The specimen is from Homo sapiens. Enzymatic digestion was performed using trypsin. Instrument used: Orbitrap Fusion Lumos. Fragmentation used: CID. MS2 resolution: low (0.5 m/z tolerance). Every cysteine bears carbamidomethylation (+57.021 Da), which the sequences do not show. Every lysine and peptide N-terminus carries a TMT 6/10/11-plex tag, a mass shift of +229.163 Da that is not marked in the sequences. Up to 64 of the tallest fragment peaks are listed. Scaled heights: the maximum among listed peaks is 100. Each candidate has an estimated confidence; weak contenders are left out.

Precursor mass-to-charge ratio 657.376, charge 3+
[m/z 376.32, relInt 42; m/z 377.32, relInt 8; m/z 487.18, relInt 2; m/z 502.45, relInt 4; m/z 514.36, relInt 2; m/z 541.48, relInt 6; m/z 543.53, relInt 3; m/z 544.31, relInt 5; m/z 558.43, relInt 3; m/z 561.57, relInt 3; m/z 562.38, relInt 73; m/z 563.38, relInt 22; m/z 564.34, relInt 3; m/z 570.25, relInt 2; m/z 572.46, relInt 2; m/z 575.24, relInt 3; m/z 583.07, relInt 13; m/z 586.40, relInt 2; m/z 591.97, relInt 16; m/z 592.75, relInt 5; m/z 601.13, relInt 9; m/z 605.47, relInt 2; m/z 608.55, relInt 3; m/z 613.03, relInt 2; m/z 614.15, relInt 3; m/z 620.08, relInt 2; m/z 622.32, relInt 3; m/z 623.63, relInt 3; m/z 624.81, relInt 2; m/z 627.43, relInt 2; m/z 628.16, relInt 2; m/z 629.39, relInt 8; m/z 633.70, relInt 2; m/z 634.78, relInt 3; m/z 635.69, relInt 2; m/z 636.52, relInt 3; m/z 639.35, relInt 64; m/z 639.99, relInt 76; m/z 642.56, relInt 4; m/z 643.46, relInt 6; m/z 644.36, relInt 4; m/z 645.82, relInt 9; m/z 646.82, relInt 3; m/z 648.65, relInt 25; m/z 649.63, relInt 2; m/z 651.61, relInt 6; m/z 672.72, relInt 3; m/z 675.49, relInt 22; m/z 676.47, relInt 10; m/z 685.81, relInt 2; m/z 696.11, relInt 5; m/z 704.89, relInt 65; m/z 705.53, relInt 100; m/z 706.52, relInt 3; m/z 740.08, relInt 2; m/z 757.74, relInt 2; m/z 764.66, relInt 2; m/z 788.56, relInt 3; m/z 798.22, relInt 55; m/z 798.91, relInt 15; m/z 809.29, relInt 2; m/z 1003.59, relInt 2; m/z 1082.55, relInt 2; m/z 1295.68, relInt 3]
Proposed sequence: QDYQLGFTLIWK
Match probability: 99%
Elemental formula: C89[13C]8H146N18[15N]2O23; Matched intensity: 56%; Protein's organism: Homo sapiens; Measured neutral mass: 1969.106 Da; Order taken from the database: Q1-Y3, Q4-F7
Marked peaks: y1 376.32; y1 iso1 377.32; b7++ 541.48; y2 562.38; y2 iso1 563.38; b8-H2O++ 583.07; b8++ 591.97; b3 636.52; b9-H2O++ 639.35; b9++ 648.65; y3 675.49; y3 iso1 676.47; b10++ 704.89; y4 788.56; b11++ 798.22; b9 1295.68